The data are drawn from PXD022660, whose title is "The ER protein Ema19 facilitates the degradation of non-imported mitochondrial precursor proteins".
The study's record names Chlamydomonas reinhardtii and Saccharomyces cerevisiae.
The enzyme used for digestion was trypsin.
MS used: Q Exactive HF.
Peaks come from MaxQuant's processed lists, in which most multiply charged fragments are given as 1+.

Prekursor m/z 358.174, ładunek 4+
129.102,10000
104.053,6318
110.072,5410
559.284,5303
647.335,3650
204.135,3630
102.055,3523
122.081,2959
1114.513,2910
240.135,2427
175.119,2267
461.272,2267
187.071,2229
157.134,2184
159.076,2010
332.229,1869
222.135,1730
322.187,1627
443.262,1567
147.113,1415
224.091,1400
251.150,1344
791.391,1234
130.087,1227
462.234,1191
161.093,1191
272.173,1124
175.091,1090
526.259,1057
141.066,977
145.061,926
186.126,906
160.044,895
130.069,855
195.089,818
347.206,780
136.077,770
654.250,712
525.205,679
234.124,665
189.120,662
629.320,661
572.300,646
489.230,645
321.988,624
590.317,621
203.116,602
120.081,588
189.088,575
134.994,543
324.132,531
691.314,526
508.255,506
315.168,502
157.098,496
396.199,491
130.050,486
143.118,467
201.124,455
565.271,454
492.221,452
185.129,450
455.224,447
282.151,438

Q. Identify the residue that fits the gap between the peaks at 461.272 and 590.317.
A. The spacing of 129.045 matches glutamate (E), whose residue mass is 129.043.

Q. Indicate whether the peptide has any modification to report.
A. No modification to report.

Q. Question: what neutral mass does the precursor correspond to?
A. The expression (m/z − 1.00728) × 4 evaluates to 1428.667 Da.

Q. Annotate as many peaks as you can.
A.
y1: 147.11
y2: 204.14
y3: 332.23
y4: 461.27
y5: 590.32
y6: 647.34
y8: 791.39
y8(2+): 396.20
y10(2+): 489.23
y11: 1114.51
y1-H2O: 129.10
y1-NH3: 130.09
y2-H2O: 186.13
y4-H2O: 443.26
y4-H2O(2+): 222.14
y5-H2O: 572.30
y6-H2O: 629.32
y6-H2O(2+): 315.17
a2: 175.09
int. ALH: 322.19
int. HGE: 324.13
E immonium: 102.06
M immonium: 104.05
H immonium: 110.07

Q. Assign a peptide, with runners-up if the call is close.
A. MALHGEGSGEEKGK
ID confidence: 0.99
Runners-up: none close

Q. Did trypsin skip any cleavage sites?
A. It contains 1, located after K12.